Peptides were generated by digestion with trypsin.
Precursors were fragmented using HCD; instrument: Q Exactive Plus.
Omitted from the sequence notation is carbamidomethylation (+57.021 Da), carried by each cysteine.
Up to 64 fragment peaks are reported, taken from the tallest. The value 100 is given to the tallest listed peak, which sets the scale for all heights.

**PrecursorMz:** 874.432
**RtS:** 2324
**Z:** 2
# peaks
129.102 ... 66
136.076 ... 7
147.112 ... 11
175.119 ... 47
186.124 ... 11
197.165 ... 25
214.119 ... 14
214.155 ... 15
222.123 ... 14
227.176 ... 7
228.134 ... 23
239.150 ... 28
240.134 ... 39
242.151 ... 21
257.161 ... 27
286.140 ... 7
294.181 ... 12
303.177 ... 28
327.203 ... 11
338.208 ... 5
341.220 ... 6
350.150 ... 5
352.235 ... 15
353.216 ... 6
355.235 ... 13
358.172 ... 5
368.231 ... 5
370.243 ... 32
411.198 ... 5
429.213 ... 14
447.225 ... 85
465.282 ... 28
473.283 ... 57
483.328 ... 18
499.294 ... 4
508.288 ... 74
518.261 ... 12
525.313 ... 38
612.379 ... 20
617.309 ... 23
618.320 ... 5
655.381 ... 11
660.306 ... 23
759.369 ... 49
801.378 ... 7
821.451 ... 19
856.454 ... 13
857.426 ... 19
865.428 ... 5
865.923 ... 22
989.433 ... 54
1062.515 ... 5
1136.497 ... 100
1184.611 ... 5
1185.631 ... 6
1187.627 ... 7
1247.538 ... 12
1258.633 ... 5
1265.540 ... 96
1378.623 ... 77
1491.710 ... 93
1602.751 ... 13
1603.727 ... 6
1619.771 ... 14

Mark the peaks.
175.119  y1
186.124  int(VN-CO)
214.119  int(VN)
214.155  int(QL-CO)
227.176  int(LL)
239.150  b2-H2O
240.134  b2-NH3
242.151  int(QL)
257.161  b2
303.177  y2
352.235  b3-H2O
353.216  b3-NH3
355.235  int(QLL)
370.243  b3
483.328  b4
660.306  y5
759.369  y6
801.378  y13-H2O^2+
856.454  b7-H2O
865.428  parent-H2O^2+
865.923  parent-NH3^2+
989.433  y8
1136.497  y9
1247.538  y10-H2O
1265.540  y10
1378.623  y11
1491.710  y12
1602.751  y13-NH3
1619.771  y13

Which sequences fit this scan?
KQLLEFDDVNNEQR (0.99)

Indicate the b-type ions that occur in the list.
b2, b3 and b4.

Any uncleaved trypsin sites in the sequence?
1, C-terminal to K1.

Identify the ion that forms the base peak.
m/z 1136.497 = y9; the last 9 residues (FDDVNNEQR), charge 1+.